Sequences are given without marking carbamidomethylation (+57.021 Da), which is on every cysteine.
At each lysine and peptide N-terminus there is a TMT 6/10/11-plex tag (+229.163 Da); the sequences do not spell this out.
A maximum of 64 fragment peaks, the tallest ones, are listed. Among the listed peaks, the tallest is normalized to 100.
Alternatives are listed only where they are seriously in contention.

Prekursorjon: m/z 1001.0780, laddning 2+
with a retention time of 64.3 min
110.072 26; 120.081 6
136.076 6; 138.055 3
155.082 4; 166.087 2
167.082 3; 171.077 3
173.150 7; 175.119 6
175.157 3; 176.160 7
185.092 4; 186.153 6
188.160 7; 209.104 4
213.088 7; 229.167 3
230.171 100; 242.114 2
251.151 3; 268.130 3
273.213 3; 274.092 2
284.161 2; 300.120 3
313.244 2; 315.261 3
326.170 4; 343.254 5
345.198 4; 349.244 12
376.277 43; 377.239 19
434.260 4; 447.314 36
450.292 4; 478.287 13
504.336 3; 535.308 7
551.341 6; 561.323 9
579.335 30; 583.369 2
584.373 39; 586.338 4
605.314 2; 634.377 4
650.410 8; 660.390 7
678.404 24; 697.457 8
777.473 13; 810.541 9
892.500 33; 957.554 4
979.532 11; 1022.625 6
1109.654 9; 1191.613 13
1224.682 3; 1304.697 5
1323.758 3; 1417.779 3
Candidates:
* FTTVVDSPDLIHAK 0.99
Mass error: +3.3 ppm
Intensity explained: 82%
Bonds covered: 12 of 13
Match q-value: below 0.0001
Observed mass: 2000.141 Da
Explained peaks:
110.072	immonium H
120.081	immonium F
167.082	internal SP-H2O
185.092	internal SP
209.104	internal HA
213.088	internal PD
230.171	whole tag
251.151	internal IH
300.120	internal DSP
326.170	internal PDL
349.244	a1
376.277	y1
377.239	b1
447.314	y2
450.292	a2
478.287	b2
551.341	a3
561.323	b3-H2O
579.335	b3
584.373	y3
650.410	a4
660.390	b4-H2O
678.404	b4
697.457	y4
777.473	b5
810.541	y5
892.500	b6
979.532	b7
1022.625	y7
1109.654	y8
1191.613	b9
1224.682	y9
1304.697	b10
1323.758	y10
1417.779	b11

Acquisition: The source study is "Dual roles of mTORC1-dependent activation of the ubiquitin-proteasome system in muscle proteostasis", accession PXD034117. Material from Mus musculus was analysed. Experimental condition: material: skeletal muscle. The digestion used trypsin. Source instrument: Q Exactive HF.